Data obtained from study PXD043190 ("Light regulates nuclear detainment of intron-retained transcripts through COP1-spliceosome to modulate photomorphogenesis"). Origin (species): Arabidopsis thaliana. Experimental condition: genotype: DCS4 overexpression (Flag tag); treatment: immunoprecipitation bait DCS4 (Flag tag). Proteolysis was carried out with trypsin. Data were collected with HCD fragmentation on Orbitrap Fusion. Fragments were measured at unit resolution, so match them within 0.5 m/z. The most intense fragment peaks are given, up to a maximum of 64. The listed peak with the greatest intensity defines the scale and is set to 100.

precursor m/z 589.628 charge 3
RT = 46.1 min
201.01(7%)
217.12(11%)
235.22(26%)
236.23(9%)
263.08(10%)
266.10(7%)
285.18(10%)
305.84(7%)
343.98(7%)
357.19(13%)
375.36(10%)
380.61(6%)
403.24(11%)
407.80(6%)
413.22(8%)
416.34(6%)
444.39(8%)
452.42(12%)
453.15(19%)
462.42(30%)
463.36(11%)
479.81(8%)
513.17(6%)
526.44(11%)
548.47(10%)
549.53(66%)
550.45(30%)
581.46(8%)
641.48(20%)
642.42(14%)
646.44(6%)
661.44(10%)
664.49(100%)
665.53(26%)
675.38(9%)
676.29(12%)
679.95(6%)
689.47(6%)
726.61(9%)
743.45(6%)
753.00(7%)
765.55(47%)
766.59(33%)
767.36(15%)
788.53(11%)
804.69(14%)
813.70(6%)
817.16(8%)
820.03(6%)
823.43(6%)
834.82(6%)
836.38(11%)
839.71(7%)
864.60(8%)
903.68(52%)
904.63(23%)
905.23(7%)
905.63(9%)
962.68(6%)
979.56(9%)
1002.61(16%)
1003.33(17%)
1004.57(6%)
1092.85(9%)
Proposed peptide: VYFHQLDVTDSSSIR (very strong, 99%)
Molecular formula: C78H119N21O26; Calculated mass: 1765.8635 Da
Fragment matches: a2 (235.22), y3 (375.36), y4-H2O (444.39), b7(2+) (452.42), y4 (462.42), y4 iso1 (463.36), y5 (549.53), y5 iso1 (550.45), y6-H2O (646.44), y6 (664.49), y6 iso1 (665.53), b5 (675.38), y13(2+) (753.00), y7 (765.55), b6 (788.53), y14(2+) (834.82), y8 (864.60), b7 (903.68), b7 iso1 (904.63), y9-NH3 (962.68), y9 (979.56), b8 (1002.61), y10 (1092.85)